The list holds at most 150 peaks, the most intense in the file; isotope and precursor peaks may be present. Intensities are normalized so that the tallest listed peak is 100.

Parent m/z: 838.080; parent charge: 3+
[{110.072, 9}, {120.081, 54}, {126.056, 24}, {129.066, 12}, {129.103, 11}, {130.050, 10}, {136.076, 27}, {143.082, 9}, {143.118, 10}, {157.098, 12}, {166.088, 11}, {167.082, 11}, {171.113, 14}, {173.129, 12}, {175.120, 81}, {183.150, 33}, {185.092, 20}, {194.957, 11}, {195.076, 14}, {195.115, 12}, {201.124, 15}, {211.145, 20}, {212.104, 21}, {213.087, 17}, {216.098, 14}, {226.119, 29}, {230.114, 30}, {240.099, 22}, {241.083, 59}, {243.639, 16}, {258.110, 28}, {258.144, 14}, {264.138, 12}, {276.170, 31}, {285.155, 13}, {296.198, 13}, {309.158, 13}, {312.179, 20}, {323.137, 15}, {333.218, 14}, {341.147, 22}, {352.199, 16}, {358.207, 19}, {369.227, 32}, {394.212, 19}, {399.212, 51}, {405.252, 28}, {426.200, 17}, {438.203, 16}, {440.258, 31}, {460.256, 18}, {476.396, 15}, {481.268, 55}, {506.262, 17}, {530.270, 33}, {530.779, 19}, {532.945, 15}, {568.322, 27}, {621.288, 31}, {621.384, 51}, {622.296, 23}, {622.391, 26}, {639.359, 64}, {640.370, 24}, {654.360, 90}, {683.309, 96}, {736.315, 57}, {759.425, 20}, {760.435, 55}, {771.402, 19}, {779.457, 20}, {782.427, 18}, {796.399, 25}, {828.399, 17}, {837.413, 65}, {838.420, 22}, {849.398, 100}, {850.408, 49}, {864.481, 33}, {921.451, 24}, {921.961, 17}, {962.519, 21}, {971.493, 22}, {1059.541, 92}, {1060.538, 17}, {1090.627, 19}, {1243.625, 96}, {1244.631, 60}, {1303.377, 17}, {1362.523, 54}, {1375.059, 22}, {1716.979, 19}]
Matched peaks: 175.120 y1, 276.170 y2, 621.288 y5, 736.315 y6, 849.398 y7, 1059.541 y9, 530.270 y9^2, 1243.625 y11, 195.115 b2, 654.360 b7, 782.427 b8, 394.212 int PPAQ, 426.200 int PAQE, 460.256 int PPPPA, 622.296 y5 isotope, 850.408 y7 isotope, 1060.538 y9 isotope, 1244.631 y11 isotope
Proposed peptide: PPPPPPAQETQEPSPILDSEETR
How sure: 90%
Modified residues: none | Chemical formula: C109H170N28O40 | Monoisotopic mass: 2511.2129 Da | Intensity explained: 32% | From protein: Drebrin (DBN1, Q16643) | Observed mass: 2511.218 Da | Stretches of unproven order: P3-A7, E9-E12, P13-S14, P15-I16, S19-E21

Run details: Species sampled: Homo sapiens. For these spectra the fragmentation method was HCD.